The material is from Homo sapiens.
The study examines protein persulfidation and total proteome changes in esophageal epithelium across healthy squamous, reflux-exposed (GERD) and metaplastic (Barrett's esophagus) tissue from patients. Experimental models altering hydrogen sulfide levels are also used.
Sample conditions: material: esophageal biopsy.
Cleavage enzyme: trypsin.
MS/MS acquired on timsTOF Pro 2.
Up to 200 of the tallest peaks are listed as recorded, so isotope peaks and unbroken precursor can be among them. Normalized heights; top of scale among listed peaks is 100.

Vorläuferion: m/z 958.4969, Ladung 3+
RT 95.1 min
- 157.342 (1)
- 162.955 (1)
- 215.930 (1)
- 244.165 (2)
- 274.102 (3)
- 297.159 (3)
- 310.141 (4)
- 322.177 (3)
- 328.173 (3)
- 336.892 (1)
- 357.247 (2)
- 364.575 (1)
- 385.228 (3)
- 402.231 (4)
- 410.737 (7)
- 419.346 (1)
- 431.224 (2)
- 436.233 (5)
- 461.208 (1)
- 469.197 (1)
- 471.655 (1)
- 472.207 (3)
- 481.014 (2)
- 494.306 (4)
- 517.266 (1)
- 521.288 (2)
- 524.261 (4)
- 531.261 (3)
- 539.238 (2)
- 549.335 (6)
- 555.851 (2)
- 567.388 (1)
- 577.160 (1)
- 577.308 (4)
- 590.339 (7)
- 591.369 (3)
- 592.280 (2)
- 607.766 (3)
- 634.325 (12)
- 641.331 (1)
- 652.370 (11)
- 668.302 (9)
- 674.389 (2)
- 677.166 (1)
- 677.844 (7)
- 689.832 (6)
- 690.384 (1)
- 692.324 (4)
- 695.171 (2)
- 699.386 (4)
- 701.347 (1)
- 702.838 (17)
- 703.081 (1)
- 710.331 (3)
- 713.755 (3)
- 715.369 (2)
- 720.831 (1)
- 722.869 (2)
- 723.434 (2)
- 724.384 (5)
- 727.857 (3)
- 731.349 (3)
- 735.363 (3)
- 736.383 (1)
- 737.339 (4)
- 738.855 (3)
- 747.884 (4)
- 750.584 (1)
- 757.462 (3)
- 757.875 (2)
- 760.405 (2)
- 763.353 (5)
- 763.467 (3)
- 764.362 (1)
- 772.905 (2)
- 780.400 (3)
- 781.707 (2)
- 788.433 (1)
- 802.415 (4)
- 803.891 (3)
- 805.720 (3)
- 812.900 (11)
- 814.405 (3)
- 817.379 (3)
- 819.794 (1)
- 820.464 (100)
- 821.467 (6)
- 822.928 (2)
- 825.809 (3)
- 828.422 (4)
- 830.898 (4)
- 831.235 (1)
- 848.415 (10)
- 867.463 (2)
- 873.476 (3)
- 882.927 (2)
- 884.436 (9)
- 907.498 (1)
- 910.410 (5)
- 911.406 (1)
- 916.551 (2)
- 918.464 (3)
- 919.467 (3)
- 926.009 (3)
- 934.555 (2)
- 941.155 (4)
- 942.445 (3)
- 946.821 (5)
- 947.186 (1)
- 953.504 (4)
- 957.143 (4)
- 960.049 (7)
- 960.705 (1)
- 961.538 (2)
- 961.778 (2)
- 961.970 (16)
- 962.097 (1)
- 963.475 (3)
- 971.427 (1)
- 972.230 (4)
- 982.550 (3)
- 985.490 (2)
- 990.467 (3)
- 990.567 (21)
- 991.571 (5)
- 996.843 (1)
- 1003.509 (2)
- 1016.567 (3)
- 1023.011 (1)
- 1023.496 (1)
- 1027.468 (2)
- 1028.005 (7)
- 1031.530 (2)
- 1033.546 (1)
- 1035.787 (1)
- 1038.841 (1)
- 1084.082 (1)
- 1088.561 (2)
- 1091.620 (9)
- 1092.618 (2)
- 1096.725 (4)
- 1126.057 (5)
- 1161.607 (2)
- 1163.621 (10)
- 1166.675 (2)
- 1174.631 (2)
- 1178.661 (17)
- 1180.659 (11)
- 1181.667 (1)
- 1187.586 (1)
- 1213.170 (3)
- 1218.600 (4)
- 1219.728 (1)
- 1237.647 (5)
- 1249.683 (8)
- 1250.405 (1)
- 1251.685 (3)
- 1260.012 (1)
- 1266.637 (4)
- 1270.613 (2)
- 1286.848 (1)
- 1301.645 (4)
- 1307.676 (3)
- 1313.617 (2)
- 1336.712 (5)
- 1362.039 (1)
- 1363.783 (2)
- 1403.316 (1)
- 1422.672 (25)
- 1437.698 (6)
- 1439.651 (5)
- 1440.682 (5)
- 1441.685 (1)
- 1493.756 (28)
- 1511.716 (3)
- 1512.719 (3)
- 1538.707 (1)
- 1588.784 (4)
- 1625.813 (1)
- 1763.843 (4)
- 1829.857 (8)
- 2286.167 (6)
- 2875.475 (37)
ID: [Gln->pyro-Glu]-QLPETGTAELKDSSALASTGIPASAHLPK, probability 0.99
Monoisotopic mass: 2872.4818 Da | Precursor error: -4.5 ppm | Share of listed intensity explained: 41% | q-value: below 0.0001 | Source protein: Beta/gamma crystallin domain-containing protein 2 (CRYBG2, Q8N1P7) | Residues: 276-304 | Organism: Homo sapiens | Observed mass: 2872.469 Da
Annotation:
- y2+, 244.165
- b3+, 322.177
- y3+, 357.247
- y8-NH3++, 402.231
- y8++, 410.737
- y4+, 494.306
- int. PASAHL, 577.308
- y6+, 652.370
- b7-H2O+, 692.324
- b7+, 710.331
- b14++, 720.831
- b8-H2O+, 763.353
- b8-H2O+ isotope, 764.362
- b16-H2O++, 803.891
- b16++, 812.900
- y8+, 820.464
- y8+ isotope, 821.467
- b17++, 848.415
- b18-H2O++, 882.927
- b9+, 910.410
- b9+ isotope, 911.406
- y19++, 926.009
- b19++, 942.445
- b20-H2O++, 961.970
- y20++, 982.550
- y10+, 990.567
- y10+ isotope, 991.571
- b10+, 1023.496
- y11+, 1091.620
- y11+ isotope, 1092.618
- y24++, 1161.607
- y12+, 1178.661
- y13+, 1249.683
- b12+, 1266.637
- b14-H2O+, 1422.672
- b14+, 1440.682
- b14+ isotope, 1441.685
- b15+, 1511.716
- b15+ isotope, 1512.719